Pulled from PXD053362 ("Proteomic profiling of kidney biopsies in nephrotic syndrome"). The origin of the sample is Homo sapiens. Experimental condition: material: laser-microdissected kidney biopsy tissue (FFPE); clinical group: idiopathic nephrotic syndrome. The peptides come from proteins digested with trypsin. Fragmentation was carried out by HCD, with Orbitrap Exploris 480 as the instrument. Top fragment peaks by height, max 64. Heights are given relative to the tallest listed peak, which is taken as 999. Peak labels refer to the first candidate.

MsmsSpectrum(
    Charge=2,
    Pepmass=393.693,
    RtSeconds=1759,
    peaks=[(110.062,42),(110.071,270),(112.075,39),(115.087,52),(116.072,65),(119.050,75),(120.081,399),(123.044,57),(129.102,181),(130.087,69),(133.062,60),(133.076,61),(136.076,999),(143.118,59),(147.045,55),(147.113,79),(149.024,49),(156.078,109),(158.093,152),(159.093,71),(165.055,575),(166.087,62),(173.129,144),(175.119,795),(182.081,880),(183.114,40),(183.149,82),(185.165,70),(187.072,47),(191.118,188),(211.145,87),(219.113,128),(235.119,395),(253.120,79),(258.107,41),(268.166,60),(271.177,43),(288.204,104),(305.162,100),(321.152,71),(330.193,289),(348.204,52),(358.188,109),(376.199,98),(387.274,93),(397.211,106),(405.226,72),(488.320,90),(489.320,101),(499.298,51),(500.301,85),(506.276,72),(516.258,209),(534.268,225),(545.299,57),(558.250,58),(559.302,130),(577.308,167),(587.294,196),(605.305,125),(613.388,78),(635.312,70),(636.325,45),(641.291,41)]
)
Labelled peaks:
110.071 Imm-H
136.076 Imm-Y
182.081 y1
235.119 b2
253.120 y2
258.107 GEA internal
268.166 PLG internal
330.193 b3-H2O
348.204 b3
397.211 PLGE internal
405.226 b4
506.276 a5
516.258 b5-H2O
534.268 b5
577.308 a6
587.294 b6-H2O
605.305 b6
Likeliest peptide: HPLGEAY - 95%
Matched intensity: 44%
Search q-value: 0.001
Source protein: Haloacid dehalogenase-like hydrolase domain-containing protein 3 (HDHD3, Q9BSH5)
Protein positions: 23-29
Observed mass: 785.371 Da
Termini: one end was not made by the enzyme